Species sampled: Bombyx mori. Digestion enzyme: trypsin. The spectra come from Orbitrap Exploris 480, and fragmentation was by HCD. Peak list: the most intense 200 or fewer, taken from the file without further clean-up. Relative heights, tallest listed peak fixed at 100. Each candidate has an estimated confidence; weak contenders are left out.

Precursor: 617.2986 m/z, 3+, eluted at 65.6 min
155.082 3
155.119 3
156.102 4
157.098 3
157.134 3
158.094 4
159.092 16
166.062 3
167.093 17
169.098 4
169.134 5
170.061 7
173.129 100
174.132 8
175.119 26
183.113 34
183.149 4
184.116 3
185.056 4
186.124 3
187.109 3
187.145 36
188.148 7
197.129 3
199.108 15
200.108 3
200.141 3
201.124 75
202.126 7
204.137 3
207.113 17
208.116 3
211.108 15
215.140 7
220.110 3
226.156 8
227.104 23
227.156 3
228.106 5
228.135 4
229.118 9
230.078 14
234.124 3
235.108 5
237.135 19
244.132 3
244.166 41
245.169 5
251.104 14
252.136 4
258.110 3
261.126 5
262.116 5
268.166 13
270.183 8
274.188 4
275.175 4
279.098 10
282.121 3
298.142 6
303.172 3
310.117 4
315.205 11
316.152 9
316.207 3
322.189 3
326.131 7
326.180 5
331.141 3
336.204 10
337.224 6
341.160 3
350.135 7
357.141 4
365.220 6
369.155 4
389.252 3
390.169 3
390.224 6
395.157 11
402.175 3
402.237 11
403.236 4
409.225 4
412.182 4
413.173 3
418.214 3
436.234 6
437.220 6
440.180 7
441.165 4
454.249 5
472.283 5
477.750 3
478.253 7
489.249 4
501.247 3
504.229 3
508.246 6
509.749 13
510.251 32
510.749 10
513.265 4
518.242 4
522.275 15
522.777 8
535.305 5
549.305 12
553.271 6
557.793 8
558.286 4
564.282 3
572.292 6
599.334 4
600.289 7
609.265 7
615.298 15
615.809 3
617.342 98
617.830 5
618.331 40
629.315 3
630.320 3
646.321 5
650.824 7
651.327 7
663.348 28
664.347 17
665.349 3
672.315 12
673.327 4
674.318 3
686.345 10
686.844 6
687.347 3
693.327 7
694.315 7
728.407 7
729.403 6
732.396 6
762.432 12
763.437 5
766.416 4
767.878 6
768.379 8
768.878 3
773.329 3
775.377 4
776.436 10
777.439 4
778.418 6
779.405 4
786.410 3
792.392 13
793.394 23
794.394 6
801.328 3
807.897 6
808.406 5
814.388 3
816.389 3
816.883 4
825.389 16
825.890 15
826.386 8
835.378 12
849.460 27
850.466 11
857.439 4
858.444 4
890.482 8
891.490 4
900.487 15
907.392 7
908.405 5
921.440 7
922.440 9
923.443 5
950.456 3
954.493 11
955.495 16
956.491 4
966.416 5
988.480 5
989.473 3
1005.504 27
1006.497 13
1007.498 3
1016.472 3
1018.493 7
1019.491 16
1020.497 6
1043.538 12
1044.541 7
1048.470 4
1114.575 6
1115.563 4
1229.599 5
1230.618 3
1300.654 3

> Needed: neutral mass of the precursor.
Take the m/z, subtract 1.00728, multiply what remains by 3, and you get 1848.874 Da.

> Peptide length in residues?
Length: 17 residues.

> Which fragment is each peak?
175.119 [y1], 274.188 [y2], 762.432 [y7], 849.460 [y8], 1043.538 [y9], 522.275 [y9(2+)], 1114.575 [y10], 557.793 [y10(2+)], 1229.599 [y11], 615.298 [y11(2+)], 1300.654 [y12], 650.824 [y12(2+)], 686.345 [y13(2+)], 767.878 [y14(2+)], 825.389 [y15(2+)], 201.124 [b2], 316.152 [b3], 158.094 [y1-NH3], 513.265 [y9-H2O(2+)], 816.389 [y15-H2O(2+)], 816.883 [y15-NH3(2+)], 183.113 [b2-H2O], 298.142 [b3-H2O], 173.129 [a2], 258.110 [AAD internal], 270.183 [AVV internal], 350.135 [DYA internal], 174.132 [a2 M+1], 184.116 [b2-H2O M+1], 202.126 [b2 M+1], 522.777 [y9(2+) M+1], 651.327 [y12(2+) M+1], 686.844 [y13(2+) M+1], 687.347 [y13(2+) M+2], 763.437 [y7 M+1], 768.379 [y14(2+) M+1], 768.878 [y14(2+) M+2], 825.890 [y15(2+) M+1], 826.386 [y15(2+) M+2], 850.466 [y8 M+1], 1044.541 [y9 M+1]

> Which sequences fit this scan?
TVDYAADAH[+57.0215]SGFNAVVR
How sure: probable

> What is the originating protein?
Putative cuticle protein (BmorCPR63, C0H6Q5), residues 66 to 82.

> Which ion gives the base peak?
The identity of the m/z 173.129 peak is a2: the first 2 residues (TV), charge 1+, minus CO.

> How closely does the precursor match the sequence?
A theoretical m/z of 617.2991 puts the error at -0.8 ppm.

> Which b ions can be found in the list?
b2 and b3.